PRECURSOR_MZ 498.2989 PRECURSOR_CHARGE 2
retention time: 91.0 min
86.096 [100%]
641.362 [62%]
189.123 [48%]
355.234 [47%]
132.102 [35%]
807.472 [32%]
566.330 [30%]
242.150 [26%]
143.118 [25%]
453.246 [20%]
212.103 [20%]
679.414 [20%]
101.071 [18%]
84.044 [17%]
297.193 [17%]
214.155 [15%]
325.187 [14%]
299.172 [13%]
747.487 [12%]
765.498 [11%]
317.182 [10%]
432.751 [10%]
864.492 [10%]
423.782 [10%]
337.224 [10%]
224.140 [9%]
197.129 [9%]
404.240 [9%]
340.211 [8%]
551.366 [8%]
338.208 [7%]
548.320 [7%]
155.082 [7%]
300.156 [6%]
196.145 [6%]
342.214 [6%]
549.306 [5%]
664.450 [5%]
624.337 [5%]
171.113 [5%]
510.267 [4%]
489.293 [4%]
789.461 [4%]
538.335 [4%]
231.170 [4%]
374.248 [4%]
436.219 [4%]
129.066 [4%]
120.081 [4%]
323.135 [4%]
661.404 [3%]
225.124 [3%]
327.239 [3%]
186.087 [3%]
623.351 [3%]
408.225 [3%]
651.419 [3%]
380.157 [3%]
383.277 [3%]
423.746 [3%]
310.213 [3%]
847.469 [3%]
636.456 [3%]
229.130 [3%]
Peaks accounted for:
immonium L/I 86.096
y7+ 641.362
y2+ 189.123
b3+ 355.234
y1+ 132.102
b8+ 807.472
b6+ 566.330
b2+ 242.150
internal-PGGLQ 453.246
internal-PGG 212.103
b7+ 679.414
a1+ 101.071
immonium Q-NH3 84.044
a2+ 214.155
internal-LPGG 325.187
y3-H2O+ 299.172
y3+ 317.182
b9+ 864.492
b3-H2O+ 337.224
b2-H2O+ 224.140
b3-NH3+ 338.208
b6-H2O+ 548.320
internal-PG 155.082
y3-NH3+ 300.156
b6-NH3+ 549.306
y7-NH3+ 624.337
y2-H2O+ 171.113
internal-PGGLQG 510.267
precursor-H2O++ 489.293
b8-H2O+ 789.461
a6+ 538.335
b7-H2O+ 661.404
b2-NH3+ 225.124
a3+ 327.239
internal-QG 186.087
a7+ 651.419
b9-NH3+ 847.469
Candidates:
* QLLPGGLQGL - near certain, 99%
Modified residues: none; Chemical formula: C45H78N12O13; Calculated mass: 994.5811 Da; Mass error: +2.1 ppm; Explained intensity: 78%; Protein: General transcription factor IIH subunit 4 (GTF2H4, Q92759); Location: 99-108; Taxon: Homo sapiens; Observed mass: 994.583 Da; Residues whose order the peaks leave open: Q1-L2, P4-G6
Probably co-isolated: RLLPALTVL (2+), giving y2+ 231.170, b3+ 383.277, b5+ 551.366, b6+ 664.450, b7+ 765.498

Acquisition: Biological source: Homo sapiens. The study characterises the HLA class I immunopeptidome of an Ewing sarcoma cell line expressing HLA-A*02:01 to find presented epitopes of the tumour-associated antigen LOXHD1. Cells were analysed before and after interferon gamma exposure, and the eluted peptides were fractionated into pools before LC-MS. The sample: run type: fraction series; strain: SK-N-MC expressing HLA-A*02:01; material: cells; health: Ewing sarcoma; treatment: interferon gamma; dose: 100 IU/mL; time: 24 h; extract: HLA class I peptides (bb7.2 immunoprecipitation); fraction: 7. A protease was not used on the sample before the peptides were measured. Run on Orbitrap Fusion, fragmented with HCD.